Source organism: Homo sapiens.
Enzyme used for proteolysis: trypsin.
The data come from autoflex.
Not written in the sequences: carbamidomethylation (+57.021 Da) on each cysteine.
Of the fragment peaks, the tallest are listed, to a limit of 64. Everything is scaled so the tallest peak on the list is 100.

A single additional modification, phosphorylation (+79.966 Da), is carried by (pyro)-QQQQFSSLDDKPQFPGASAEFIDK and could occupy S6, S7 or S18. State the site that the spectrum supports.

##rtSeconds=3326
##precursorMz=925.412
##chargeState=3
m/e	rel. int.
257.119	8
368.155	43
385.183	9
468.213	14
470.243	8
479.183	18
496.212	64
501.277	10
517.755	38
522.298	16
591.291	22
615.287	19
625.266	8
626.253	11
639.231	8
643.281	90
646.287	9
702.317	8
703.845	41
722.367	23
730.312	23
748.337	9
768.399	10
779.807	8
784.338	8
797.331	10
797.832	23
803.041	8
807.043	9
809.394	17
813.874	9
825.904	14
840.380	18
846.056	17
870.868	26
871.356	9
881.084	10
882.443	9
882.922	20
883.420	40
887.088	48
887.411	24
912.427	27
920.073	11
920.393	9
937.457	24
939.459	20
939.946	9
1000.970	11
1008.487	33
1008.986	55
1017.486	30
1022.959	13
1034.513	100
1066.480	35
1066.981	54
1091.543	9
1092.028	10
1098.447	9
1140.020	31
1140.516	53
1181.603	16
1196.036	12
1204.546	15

Modified at S7: (pyro)-QQQQFSS(ph)LDDKPQFPGASAEFIDK. S7 accounts for b6 at 730.312 and y18²⁺ at 1022.959, which S6 cannot do. Placement on S7 fits y10²⁺ at 517.755, y13²⁺ at 703.845 and y10 at 1034.513; placement on S18 does not.

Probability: 98%
Matched peaks: 368.155 -> b3, 385.183 -> int(QQQ), 479.183 -> b4-NH3, 496.212 -> b4, 501.277 -> int(KPQF), 517.755 -> y10²⁺, 522.298 -> y4, 591.291 -> y11²⁺, 615.287 -> a5, 625.266 -> b5-H2O, 626.253 -> b5-NH3, 643.281 -> b5, 702.317 -> a6, 703.845 -> y13²⁺, 722.367 -> y6, 730.312 -> b6, 748.337 -> b13-H3PO4²⁺, 797.331 -> b13²⁺, 809.394 -> y7, 870.868 -> b14²⁺, 882.922 -> y16²⁺, 883.420 -> y16²⁺ iso1, 912.427 -> b8-H3PO4, 937.457 -> y9, 939.459 -> y17²⁺, 1017.486 -> y10-NH3, 1022.959 -> y18²⁺, 1034.513 -> y10, 1066.480 -> y19²⁺, 1066.981 -> y19²⁺ iso1, 1140.020 -> y20²⁺, 1140.516 -> y20²⁺ iso1